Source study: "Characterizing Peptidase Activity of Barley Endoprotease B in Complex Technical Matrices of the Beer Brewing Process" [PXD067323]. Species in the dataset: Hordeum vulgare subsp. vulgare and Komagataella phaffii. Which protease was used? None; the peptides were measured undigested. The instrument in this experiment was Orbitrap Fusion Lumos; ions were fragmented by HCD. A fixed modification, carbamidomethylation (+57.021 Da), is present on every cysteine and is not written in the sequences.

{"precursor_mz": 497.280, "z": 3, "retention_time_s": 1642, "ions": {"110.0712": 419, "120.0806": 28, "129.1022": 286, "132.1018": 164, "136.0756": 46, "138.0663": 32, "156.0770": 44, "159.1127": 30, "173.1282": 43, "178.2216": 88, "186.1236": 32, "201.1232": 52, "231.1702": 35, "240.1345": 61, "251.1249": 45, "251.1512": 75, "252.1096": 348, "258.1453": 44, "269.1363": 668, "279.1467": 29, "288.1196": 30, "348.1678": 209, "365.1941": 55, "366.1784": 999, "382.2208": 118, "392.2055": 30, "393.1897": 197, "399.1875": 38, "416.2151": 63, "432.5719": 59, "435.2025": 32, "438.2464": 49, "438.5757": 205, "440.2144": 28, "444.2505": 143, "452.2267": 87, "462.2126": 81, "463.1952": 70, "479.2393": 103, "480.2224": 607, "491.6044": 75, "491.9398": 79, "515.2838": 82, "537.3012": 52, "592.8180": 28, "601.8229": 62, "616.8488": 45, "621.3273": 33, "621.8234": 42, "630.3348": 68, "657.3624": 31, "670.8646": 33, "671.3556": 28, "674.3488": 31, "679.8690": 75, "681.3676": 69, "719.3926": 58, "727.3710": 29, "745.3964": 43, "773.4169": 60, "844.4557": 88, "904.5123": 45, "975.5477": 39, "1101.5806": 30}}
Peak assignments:
132.10  y(1) +L
231.17  y(2) +V
719.39  y(7)
904.51  y(9) +GK
975.55  y(10) +A
616.85  y(13)(2+) +SAV
681.37  y(14)(2+) +E
258.15  b(2) +KE
416.22  b(4) +SA
515.28  b(5) +V
630.33  b(13)(2+)
679.87  b(14)(2+) +V
444.25  y(9)-NH3(2+)
240.13  b(2)-H2O
399.19  b(4)-NH3
621.33  b(13)-H2O(2+)
621.82  b(13)-NH3(2+)
670.86  b(14)-H2O(2+)
671.36  b(14)-NH3(2+)
491.60  precursor-NH3(3+)
491.94  precursor-NH3(3+) 13C
Proposed peptide: KESAVAGKDKTGSVL 0.99
Elemental formula: C63H112N18O23
Calculated mass: 1488.8148 Da
Intensity explained: 19%
Cleavages seen: 8 of 14
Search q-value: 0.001
Neutral mass: 1488.818 Da